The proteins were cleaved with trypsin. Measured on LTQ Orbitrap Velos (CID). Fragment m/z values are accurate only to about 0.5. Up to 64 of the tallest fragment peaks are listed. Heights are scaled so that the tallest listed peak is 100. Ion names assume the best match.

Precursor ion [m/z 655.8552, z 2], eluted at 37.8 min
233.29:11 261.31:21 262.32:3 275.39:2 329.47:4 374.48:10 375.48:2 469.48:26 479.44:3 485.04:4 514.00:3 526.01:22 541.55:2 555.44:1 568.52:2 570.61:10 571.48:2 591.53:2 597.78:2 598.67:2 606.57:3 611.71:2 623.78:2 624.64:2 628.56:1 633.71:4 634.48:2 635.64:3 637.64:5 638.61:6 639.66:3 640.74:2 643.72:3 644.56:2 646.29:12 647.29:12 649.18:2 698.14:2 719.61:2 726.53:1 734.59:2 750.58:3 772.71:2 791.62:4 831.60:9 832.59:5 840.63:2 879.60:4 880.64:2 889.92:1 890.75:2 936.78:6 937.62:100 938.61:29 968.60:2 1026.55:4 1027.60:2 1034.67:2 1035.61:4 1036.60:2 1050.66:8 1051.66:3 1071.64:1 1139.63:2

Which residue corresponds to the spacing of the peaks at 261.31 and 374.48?
The gap equals 113.17 and corresponds to leucine or isoleucine (L/I), which has a residue mass of 113.08.

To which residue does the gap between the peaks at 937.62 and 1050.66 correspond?
A residue mass of 113.08, that of leucine or isoleucine (L/I), matches the observed gap of 113.04.

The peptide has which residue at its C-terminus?
K = lysine.

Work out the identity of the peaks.
937.62 (y9), 469.48 (y9++), 1050.66 (y10 +I), 526.01 (y10++), 261.31 (b2 +FL), 374.48 (b3 +I), 233.29 (a2), 647.29 (precursor-H2O++), 375.48 (b3 13C), 938.61 (y9 13C), 1051.66 (y10 13C)

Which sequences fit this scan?
- FLIPNASQAESK(+6.02) | 0.99

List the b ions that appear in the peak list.
b2 and b3.

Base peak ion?
It is y9 at m/z 937.62: the last 9 residues (PNASQAESK), charge 1+.

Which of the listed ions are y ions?
y9 and y10.

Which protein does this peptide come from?
14-3-3 protein zeta/delta (YWHAZ, P63104), residues 104 to 115.